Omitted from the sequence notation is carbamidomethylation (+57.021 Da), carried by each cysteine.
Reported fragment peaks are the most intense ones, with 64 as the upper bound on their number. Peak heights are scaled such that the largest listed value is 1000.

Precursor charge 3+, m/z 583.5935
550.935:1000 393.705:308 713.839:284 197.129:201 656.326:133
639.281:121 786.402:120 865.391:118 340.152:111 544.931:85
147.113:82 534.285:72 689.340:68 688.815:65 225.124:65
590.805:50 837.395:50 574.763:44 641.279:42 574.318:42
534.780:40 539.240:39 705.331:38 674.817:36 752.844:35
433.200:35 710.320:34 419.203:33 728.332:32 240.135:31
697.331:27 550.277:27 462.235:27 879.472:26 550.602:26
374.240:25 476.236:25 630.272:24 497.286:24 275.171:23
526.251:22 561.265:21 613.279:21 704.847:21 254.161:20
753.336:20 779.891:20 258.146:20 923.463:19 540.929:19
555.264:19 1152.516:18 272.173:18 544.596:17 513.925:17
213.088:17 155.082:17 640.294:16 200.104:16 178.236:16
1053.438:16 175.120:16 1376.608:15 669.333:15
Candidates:
- [Acetyl]-S[Phospho]LDMKEHPDAEVQK 99%
PTMs: acetylation on the N-terminus and phosphorylation on S1 | Error: +5.6 ppm | Bonds covered: 11 of 13 | Organism: Mus musculus | Observed mass: 1747.759 Da
Identified fragments:
- 147.113: y1
- 213.088: int(PD)
- 225.124: b2-H3PO4
- 258.146: y2-NH3
- 275.171: y2
- 340.152: b3-H3PO4
- 374.240: y3
- 393.705: y7++
- 433.200: b7-H3PO4++
- 462.235: y8++
- 513.925: y13+++
- 539.240: b9-H3PO4++
- 550.935: parent-H3PO4+++
- 574.318: y5
- 574.763: b10-H3PO4++
- 590.805: y10++
- 639.281: b11-H3PO4++
- 640.294: int(PDAEVQ)
- 656.326: y11++
- 688.815: b12-H3PO4++
- 689.340: y6
- 705.331: y12-NH3++
- 713.839: y12++
- 728.332: b6-H3PO4
- 752.844: b13-H3PO4++
- 786.402: y7
- 865.391: b7-H3PO4
- 923.463: y8
- 1376.608: b12-H3PO4

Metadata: Species of origin: Mus musculus. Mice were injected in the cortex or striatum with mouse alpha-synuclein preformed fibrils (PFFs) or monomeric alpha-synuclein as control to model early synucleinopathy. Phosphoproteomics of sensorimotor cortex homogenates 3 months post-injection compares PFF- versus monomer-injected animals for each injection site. Recorded for this sample: strain: C57; material: sensorimotor cortex homogenate; treatment: alpha-synuclein preformed fibrils; time: 3 months post-injection; extract: phosphopeptide enrichment (PolyMAC). The sample was digested using trypsin. Mass spectrometer: Orbitrap Fusion Lumos. Fragmentation method: HCD.